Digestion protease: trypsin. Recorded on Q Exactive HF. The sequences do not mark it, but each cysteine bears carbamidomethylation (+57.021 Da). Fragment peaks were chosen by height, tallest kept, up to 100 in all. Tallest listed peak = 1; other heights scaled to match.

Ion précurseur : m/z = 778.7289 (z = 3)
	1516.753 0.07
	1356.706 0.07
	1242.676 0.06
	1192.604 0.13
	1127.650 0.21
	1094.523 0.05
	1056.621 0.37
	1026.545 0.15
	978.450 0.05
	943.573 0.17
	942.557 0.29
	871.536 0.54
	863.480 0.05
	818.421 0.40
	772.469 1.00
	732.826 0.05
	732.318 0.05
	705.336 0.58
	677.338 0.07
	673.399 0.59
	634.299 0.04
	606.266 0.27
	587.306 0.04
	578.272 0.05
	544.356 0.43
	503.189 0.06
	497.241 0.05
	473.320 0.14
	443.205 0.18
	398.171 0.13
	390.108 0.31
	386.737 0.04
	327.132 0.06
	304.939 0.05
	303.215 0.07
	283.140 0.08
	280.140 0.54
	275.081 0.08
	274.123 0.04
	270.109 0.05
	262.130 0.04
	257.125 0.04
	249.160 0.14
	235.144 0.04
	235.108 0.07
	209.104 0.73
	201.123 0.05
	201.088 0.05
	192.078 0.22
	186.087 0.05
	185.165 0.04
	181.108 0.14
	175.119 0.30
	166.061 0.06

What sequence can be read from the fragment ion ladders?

The 3+ precursor ion, m/z 778.7289, has neutral mass 2333.165 Da.

y series from the C-terminal end, starting value H2O + H+ (19.018):
y1 175.119: +156.101 = R
y2 303.215: +128.096 = K
y4 473.320: +170.105 = perhaps A + V, or G + L/I (order unknown)
y5 544.356: +71.036 = A
y6 673.399: +129.043 = E
y7 772.469: +99.070 = V
y8 871.536: +99.067 = V
y10 1056.621: +185.085 = perhaps A + N, or G + Q (order unknown)
y11 1127.650: +71.029 = A
y12 1242.676: +115.026 = D
y14 1516.753: +274.077 = perhaps C(+57.02) + N (order unknown)
How far from the last y ion to MH+? 817.42 = residues not identified by this step

Here is the b series, read from the N-terminus and starting from a proton (1.007):
b2 209.104: +208.097 = perhaps A + H (order unknown)
b3 280.140: +71.036 = A
b4 443.205: +163.065 = Y
b5 606.266: +163.061 = Y
b6 705.336: +99.070 = V
b7 818.421: +113.085 = L/I
b8 978.450: +160.029 = C(+57.02)

From b 978.450, y 1242.676 and the neutral mass: 114.05 = N

Combined: [208.097 Da]AYYVLCNDA[185.085 Da]VVEA[170.105 Da]KR. These steps give only the mass of each gap. Each L may be isoleucine.

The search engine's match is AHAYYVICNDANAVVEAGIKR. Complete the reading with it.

- AH: calculated 208.096, observed 208.097
- NA: calculated 185.080, observed 185.085
- GI: calculated 170.106, observed 170.105
Calculated mass 2333.159 Da; observed 2333.165 Da.

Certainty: 0.99
Interpreted peaks: {"175.119": "y1", "181.108": "a2", "186.087": "internal AN", "201.088": "internal EA", "209.104": "b2", "235.108": "internal AY", "257.125": "internal ANA", "262.130": "b3-H2O", "274.123": "internal IC", "275.081": "internal CN", "280.140": "b3", "303.215": "y2", "327.132": "internal YY", "386.737": "y7++", "390.108": "internal CND", "398.171": "internal AYY", "443.205": "b4", "473.320": "y4", "497.241": "internal AYYV", "503.189": "internal ICND", "544.356": "y5", "578.272": "a5", "606.266": "b5", "673.399": "y6", "677.338": "a6", "705.336": "b6", "732.318": "b13++", "732.826": "b13++ isotope", "772.469": "y7", "818.421": "b7", "871.536": "y8", "978.450": "b8", "1056.621": "y10", "1127.650": "y11", "1242.676": "y12", "1516.753": "y14"}